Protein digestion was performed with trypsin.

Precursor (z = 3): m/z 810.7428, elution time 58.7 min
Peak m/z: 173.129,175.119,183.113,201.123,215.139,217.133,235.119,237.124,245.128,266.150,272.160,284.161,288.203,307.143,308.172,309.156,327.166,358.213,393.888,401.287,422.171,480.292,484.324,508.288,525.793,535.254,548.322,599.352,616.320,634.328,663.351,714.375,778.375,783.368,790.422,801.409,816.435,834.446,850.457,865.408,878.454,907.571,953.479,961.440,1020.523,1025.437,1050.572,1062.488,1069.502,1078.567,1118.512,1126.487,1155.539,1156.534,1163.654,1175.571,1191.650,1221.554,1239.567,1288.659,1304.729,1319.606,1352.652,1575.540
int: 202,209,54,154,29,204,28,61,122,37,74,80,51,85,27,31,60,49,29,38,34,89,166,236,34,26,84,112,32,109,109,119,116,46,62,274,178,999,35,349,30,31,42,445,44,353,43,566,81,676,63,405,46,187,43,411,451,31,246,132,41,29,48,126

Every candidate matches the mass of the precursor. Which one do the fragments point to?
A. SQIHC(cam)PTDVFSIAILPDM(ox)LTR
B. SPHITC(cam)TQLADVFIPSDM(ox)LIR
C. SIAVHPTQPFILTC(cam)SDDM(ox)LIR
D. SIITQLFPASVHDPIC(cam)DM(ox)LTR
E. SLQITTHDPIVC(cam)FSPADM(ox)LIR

C (SIAVHPTQPFILTC(cam)SDDM(ox)LIR). How many b and y ions match? 1 for A, 5 for B, 18 for C, 2 for D and 6 for E.

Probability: 0.99
Fragment assignments:
b8	834.446
b10	1078.567
y9-CH4SO	1062.488
b11	1191.650
y8-CH4SO	961.440
y10-CH4SO	1175.571
y9	1126.487
y8	1025.437
y7	865.408
y7-CH4SO	801.409
y10	1239.567
b5	508.288
y1	175.119
int PF-CO	217.133
a2	173.129
b8-H2O	816.435
y4-CH4SO	484.324
b2	201.123
y11-CH4SO	1288.659
int PF	245.128
y6-CH4SO	714.375
y6	778.375
y5-CH4SO	599.352
y5	663.351
a5	480.292
y4	548.322
b3	272.160
int PTQ	327.166
b2-H2O	183.113
y2	288.203
int PFI	358.213
y11	1352.652
a11	1163.654
a10	1050.572
b12	1304.729
y3	401.287
y4-NH3(2+)	266.150
y10-H2O	1221.554
int PTQ-H2O	309.156
int LT	215.139
int HP	235.119
int AVH	308.172